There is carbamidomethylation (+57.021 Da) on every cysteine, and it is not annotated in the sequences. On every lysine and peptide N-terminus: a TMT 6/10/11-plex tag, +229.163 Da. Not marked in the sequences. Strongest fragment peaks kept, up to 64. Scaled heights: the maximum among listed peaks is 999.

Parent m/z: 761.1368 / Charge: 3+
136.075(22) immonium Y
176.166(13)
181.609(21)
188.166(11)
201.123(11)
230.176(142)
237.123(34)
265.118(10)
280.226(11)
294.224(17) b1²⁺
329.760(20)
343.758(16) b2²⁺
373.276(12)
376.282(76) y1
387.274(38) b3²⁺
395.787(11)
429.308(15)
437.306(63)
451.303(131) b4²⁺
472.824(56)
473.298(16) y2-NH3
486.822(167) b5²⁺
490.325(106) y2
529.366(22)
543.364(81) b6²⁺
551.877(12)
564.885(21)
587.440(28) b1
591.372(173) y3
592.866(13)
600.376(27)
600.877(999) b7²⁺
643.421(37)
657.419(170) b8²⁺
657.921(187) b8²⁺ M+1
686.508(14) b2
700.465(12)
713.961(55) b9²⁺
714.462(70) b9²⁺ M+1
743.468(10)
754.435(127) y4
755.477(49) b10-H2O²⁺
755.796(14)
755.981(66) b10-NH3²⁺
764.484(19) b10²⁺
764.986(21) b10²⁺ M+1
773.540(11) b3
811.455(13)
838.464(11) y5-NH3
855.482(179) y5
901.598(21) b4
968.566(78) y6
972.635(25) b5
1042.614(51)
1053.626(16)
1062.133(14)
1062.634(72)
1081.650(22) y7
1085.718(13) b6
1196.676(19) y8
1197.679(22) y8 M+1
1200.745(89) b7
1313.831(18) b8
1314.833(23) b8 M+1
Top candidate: KVSQALDILTYTNK - very high, 99%
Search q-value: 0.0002; Taxon: Escherichia coli; Precursor neutral mass: 2280.389 Da; Stretches of unproven order: none

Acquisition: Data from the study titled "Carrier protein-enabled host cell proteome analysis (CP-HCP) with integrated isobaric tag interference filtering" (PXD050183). Sample origin: Escherichia coli. DH5-alpha E. coli grown in LB, lysed, trypsin-digested, TMT-labelled and multiplexed with varying carrier proteome and BSA; analysed on Orbitrap Fusion by data-dependent MS2 or SPS-MS3 with real-time search. Peptides were generated by digestion with trypsin. Instrument = Orbitrap Fusion; fragmentation = HCD.